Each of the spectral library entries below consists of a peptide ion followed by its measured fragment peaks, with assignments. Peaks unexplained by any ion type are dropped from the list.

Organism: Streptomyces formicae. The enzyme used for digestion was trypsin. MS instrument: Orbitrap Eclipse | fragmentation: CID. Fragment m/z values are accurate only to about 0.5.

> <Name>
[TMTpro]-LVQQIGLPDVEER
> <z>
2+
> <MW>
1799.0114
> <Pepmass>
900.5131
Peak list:
m/z:1056.6 ab:100 annotation:b7, m/z:914.4 ab:96 annotation:y8, m/z:744.4 ab:70 annotation:y6, m/z:418.3 ab:68 annotation:b1, m/z:532.5 ab:66 annotation:y4
m/z:886.7 ab:54 annotation:b5, m/z:773.5 ab:49 annotation:b4, m/z:517.4 ab:42 annotation:b2, m/z:1268.8 ab:41 annotation:b9, m/z:1027.4 ab:38 annotation:y9
m/z:1283.7 ab:36 annotation:y11, m/z:943.5 ab:34 annotation:b6, m/z:645.5 ab:31 annotation:b3, m/z:304.1 ab:30 annotation:y2
$$$$
Chance of being right: 0.99

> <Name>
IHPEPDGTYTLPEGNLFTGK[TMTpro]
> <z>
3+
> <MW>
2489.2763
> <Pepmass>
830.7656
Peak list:
m/z:609.4 ab:100 annotation:y3, m/z:756.4 ab:87 annotation:y4, m/z:508.3 ab:72 annotation:y2, m/z:633.8 ab:65 annotation:y9++, m/z:1224.6 ab:62 annotation:b11
m/z:1225.5 ab:60 annotation:b11 isotope, m/z:757.5 ab:47 annotation:y4 isotope, m/z:941.9 ab:46 annotation:b17++, m/z:867.9 ab:36 annotation:b16++, m/z:1111.5 ab:25 annotation:b10
m/z:610.4 ab:25 annotation:y3 isotope, m/z:991.9 ab:18 annotation:b18++, m/z:509.3 ab:17 annotation:y2 isotope, m/z:1266.6 ab:17 annotation:y9, m/z:869.5 ab:17 annotation:y5
m/z:451.3 ab:16 annotation:y1, m/z:1021.0 ab:15 annotation:b19++, m/z:1121.1 ab:11 annotation:y18++, m/z:741.0 ab:10 annotation:y11++, m/z:547.2 ab:9 annotation:b10-H2O++
m/z:1010.4 ab:9 annotation:b9, m/z:690.9 ab:9 annotation:y10++, m/z:1093.5 ab:8 annotation:b10-H2O, m/z:858.9 ab:8 annotation:b16-H2O++, m/z:811.4 ab:8 annotation:b15++
$$$$
Chance of being right: 0.99

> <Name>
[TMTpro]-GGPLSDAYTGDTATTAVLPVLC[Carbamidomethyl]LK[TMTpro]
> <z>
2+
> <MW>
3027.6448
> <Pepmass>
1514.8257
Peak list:
m/z:1033.7 ab:100 annotation:y6, m/z:1034.6 ab:68 annotation:y6 isotope, m/z:1995.9 ab:47 annotation:b18, m/z:1146.7 ab:44 annotation:y7, m/z:1882.9 ab:37 annotation:b17
m/z:1147.7 ab:36 annotation:y7 isotope, m/z:1338.6 ab:26 annotation:b11, m/z:1339.6 ab:24 annotation:b11 isotope, m/z:831.4 ab:20 annotation:b6, m/z:1692.0 ab:17 annotation:y13 isotope
m/z:837.5 ab:16 annotation:y4, m/z:724.4 ab:15 annotation:y3, m/z:1245.8 ab:14 annotation:y8, m/z:1691.0 ab:14 annotation:y13, m/z:1065.6 ab:13 annotation:b8
m/z:1316.8 ab:13 annotation:y9, m/z:1246.7 ab:11 annotation:y8 isotope, m/z:1317.8 ab:11 annotation:y9 isotope, m/z:1166.5 ab:10 annotation:b9, m/z:1783.8 ab:10 annotation:b16
m/z:1418.8 ab:9 annotation:y10 isotope, m/z:1417.8 ab:9 annotation:y10, m/z:832.4 ab:9 annotation:b6 isotope, m/z:1066.6 ab:9 annotation:b8 isotope, m/z:1167.5 ab:8 annotation:b9 isotope
m/z:838.6 ab:8 annotation:y4 isotope, m/z:1766.8 ab:8 annotation:b16-NH3, m/z:902.4 ab:7 annotation:b7, m/z:1978.9 ab:6 annotation:b18-NH3, m/z:1439.6 ab:6 annotation:b12
m/z:1611.8 ab:6 annotation:b14, m/z:725.3 ab:6 annotation:y3 isotope, m/z:1590.0 ab:5 annotation:y12, m/z:451.4 ab:5 annotation:y1, m/z:564.4 ab:5 annotation:y2
m/z:629.4 ab:5 annotation:b4, m/z:1863.0 ab:5 annotation:y15, m/z:1964.0 ab:5 annotation:y16, m/z:1712.8 ab:5 annotation:b15, m/z:1591.0 ab:5 annotation:y12 isotope
m/z:1765.8 ab:4 annotation:b16-H2O, m/z:1694.8 ab:4 annotation:b15-H2O
$$$$
Chance of being right: 0.99

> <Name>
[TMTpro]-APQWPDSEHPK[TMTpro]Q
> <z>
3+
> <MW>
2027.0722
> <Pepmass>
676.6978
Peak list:
m/z:659.4 ab:100 annotation:y3-NH3, m/z:628.4 ab:89 annotation:b11+++, m/z:827.4 ab:53 annotation:y11++, m/z:787.4 ab:50 annotation:b4, m/z:376.3 ab:44 annotation:b1
m/z:621.8 ab:39 annotation:y8++, m/z:1215.5 ab:37 annotation:b8, m/z:601.4 ab:37 annotation:b3, m/z:515.3 ab:30 annotation:y6++, m/z:999.5 ab:28 annotation:b6
m/z:1000.4 ab:22 annotation:b6 isotope, m/z:407.2 ab:21 annotation:y4++, m/z:579.4 ab:15 annotation:y2, m/z:602.4 ab:11 annotation:b3 isotope, m/z:813.6 ab:10 annotation:y4
m/z:658.4 ab:9 annotation:y3-H2O
$$$$
Chance of being right: 0.99